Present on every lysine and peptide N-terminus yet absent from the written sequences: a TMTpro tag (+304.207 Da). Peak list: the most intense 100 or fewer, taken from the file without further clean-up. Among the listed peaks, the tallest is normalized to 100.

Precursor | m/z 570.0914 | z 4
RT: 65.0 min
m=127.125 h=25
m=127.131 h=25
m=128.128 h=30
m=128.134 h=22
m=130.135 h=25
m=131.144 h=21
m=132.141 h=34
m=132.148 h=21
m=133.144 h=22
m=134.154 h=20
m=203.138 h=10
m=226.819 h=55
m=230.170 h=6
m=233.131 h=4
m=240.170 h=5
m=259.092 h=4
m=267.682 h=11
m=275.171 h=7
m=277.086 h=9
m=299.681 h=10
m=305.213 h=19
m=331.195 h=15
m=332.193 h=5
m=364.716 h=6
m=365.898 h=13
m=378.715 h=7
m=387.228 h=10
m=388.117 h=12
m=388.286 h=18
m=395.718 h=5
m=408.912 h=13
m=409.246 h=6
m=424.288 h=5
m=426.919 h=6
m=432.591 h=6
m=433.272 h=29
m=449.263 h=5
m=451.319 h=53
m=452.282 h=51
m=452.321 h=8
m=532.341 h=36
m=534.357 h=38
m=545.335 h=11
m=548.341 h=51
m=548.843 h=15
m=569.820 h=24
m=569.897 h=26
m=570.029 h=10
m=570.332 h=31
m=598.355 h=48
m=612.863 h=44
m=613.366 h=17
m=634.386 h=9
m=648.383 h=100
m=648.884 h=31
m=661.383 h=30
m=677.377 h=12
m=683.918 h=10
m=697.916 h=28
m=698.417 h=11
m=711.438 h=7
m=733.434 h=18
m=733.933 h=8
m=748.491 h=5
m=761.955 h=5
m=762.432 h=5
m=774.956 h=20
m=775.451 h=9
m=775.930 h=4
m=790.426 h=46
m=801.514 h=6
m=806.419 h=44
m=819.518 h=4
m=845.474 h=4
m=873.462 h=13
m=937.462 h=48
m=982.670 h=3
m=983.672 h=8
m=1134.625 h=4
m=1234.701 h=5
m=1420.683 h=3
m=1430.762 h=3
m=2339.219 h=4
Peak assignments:
ion	m/z
reporter ion	127.125
reporter ion	127.131
reporter ion	128.128
reporter ion	128.134
reporter ion	130.135
reporter ion	131.144
reporter ion	132.141
reporter ion	132.148
reporter ion	133.144
reporter ion	134.154
y2-CH4SO^2	267.682
y2^2	299.681
whole tag	305.213
a1	424.288
y1	451.319
b1	452.282
y1+i	452.321
y2-CH4SO	534.357
b4^2	548.341
b4^2+i	548.843
y2	598.355
b5^2	612.863
b5^2+i	613.366
b6^2	648.383
b6^2+i	648.884
b7^2	697.916
b7^2+i	698.417
y3	711.438
b8^2	733.434
b8^2+i	733.933
y4-CH4SO	748.491
b9-H2O^2	774.956
b9-H2O^2+i	775.451
Leading candidate: FPNKEAVATIM(ox)K
Confidence in the match: near certain
Formula: C85[13C]21H176N18[15N]6O27S; Theoretical neutral mass: 2276.3384 Da; Precursor error: -0.8 ppm; Protein: Large ribosomal subunit protein bL17 (rplQ, Q6MJ37); Position in protein: 71-82; Organism: Bdellovibrio bacteriovorus; Order not fixed by the main ion series: P2-K4

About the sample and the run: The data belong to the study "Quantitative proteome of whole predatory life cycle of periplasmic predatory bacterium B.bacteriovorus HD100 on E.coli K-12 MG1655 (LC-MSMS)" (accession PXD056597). Taxon: Bdellovibrio bacteriovorus HD100. The study measures the proteome of the predatory bacterium Bdellovibrio bacteriovorus HD100 across its whole predatory life cycle on Escherichia coli K-12 MG1655 prey, sampling from 15 min to 7 h after mixing, plus attack-phase predator and prey-only controls. Each biological replicate (five in total) was TMTpro 18-plex labelled with a pooled reference, then fractionated at high pH before LC-MS/MS. Conditions of this sample: strain: HD100 and K-12 MG1655; material: cell pellet; genotype: wild type; medium: Ca/HEPES buffer. Enzyme used for proteolysis: trypsin. For these measurements the instrument was Orbitrap Fusion Lumos.